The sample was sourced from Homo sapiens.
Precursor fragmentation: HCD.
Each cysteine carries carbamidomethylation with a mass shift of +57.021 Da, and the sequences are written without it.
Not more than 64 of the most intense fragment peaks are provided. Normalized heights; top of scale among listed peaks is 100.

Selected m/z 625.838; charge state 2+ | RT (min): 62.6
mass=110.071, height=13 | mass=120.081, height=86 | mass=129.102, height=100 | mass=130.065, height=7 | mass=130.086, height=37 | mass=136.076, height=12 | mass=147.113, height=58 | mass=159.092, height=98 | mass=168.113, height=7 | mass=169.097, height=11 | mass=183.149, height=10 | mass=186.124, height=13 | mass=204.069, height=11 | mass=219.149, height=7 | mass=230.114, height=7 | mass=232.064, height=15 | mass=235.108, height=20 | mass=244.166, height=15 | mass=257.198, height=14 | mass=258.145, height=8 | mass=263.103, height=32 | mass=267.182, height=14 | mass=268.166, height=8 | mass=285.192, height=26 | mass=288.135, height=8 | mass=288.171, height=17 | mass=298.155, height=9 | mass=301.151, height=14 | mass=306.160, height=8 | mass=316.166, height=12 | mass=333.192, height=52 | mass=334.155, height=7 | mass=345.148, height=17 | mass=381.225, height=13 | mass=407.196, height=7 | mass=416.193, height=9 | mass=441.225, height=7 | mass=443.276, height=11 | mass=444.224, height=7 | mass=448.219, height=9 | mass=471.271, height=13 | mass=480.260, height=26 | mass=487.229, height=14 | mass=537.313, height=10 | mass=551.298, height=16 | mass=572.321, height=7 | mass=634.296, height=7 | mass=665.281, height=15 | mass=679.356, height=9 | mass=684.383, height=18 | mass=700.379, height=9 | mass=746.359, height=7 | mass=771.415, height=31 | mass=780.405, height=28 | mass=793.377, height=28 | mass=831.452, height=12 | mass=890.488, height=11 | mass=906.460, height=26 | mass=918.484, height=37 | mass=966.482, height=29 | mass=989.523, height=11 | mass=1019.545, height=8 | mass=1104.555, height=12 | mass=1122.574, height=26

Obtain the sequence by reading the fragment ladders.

Precursor m/z = 625.838, charge = 2+, neutral mass = 1249.661 Da.

From the C-terminus, the y series, with water plus one proton (19.018) as its origin:
y1 147.113: +128.095 = K
y2 333.192: +186.079 = W
y3 480.260: +147.068 = F
y4 551.298: +71.038 = A
y5 679.356: +128.058 = Q
y6 780.405: +101.049 = T
y7 966.482: +186.077 = W
y? 1122.574: +156.092 = a gap, perhaps R, or G + V
Step from the last y ion to MH+: 128.09 = K

b ladder as read from the N-terminus, with a proton (1.007) as the base:
b2 186.124: +185.117 = a gap, perhaps G + K
b3 285.192: +99.068 = V
b4 471.271: +186.079 = W
b5 572.321: +101.050 = T
b6 700.379: +128.058 = Q
b7 771.415: +71.036 = A
b8 918.484: +147.069 = F
b9 1104.555: +186.071 = W
Final b -> MH+ less water: 128.10 = K

Joining the ladders at b 186.124 and y 1122.574: 57.02 = G

The sequence assigned to this spectrum is KGVWTQAFWK, and its computed mass is 1249.661 Da.

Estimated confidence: 99%
Matched peaks: 147.113 (y1), 333.192 (y2), 480.260 (y3), 551.298 (y4), 679.356 (y5), 780.405 (y6), 966.482 (y7), 1122.574 (y9), 186.124 (b2), 285.192 (b3), 471.271 (b4), 572.321 (b5), 700.379 (b6), 771.415 (b7), 918.484 (b8), 1104.555 (b9), 129.102 (y1-H2O), 130.086 (y1-NH3), 316.166 (y2-NH3), 168.113 (b2-H2O), 169.097 (b2-NH3), 267.182 (b3-H2O), 268.166 (b3-NH3), 257.198 (a3), 443.276 (a4), 890.488 (a8), 230.114 (internal-TQ), 288.135 (internal-WT), 301.151 (internal-TQA), 306.160 (internal-FW-CO), 334.155 (internal-FW), 416.193 (internal-WTQ), 444.224 (internal-GVWT), 448.219 (internal-TQAF), 487.229 (internal-WTQA), 120.081 (imm F), 159.092 (imm W)